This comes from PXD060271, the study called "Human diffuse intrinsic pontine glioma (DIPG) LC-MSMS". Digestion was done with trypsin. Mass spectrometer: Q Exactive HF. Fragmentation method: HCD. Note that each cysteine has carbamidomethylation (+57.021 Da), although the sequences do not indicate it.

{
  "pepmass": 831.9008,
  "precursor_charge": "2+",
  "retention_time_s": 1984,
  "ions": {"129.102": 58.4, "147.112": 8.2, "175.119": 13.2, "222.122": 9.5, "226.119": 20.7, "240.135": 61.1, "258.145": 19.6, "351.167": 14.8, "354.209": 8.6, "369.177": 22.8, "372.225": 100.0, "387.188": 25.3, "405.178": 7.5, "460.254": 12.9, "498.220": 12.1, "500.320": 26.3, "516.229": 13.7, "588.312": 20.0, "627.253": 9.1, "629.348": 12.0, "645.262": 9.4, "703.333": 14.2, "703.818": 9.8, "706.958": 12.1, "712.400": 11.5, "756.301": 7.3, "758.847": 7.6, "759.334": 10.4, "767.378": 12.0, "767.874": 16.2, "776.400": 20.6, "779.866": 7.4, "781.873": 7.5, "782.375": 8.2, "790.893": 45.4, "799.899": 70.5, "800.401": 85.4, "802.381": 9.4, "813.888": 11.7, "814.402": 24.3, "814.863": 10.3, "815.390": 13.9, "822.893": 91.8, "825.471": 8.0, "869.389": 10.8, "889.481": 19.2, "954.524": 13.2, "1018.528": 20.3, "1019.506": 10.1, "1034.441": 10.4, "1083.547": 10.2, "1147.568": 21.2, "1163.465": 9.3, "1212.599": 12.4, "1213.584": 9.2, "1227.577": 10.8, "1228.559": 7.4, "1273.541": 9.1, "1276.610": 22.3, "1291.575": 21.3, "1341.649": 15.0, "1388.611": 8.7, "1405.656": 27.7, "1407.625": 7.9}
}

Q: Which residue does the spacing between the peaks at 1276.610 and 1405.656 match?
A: The gap comes to 129.046. The residue that fits is glutamate (E), residue mass 129.043.

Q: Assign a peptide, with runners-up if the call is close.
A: {"EKEEEELM[Oxidation]EKPQK": 0.99}

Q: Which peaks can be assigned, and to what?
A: 129.102 = y1-H2O, 147.112 = y1, 226.119 = internal PQ, 240.135 = b2-H2O, 258.145 = b2, 369.177 = b3-H2O, 372.225 = y3, 387.188 = b3, 405.178 = internal M[Oxidation]EK, 498.220 = b4-H2O, 500.320 = y4, 516.229 = b4, 703.333 = y11++, 712.400 = y6-CH4SO, 756.301 = b6-H2O, 758.847 = b12++, 767.378 = y12++, 767.874 = y12++ 13C, 776.400 = y6, 799.899 = precursor-CH4SO++, 800.401 = precursor-CH4SO++ 13C, 822.893 = precursor-H2O++, 869.389 = b7-H2O, 889.481 = y7, 954.524 = y8-CH4SO, 1018.528 = y8, 1034.441 = b8, 1147.568 = y9, 1227.577 = b10-CH4SO, 1276.610 = y10, 1291.575 = b10, 1341.649 = y11-CH4SO, 1388.611 = b11, 1405.656 = y11

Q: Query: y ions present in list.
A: y1, y3, y4, y6, y7, y8, y9, y10, y11 and y12.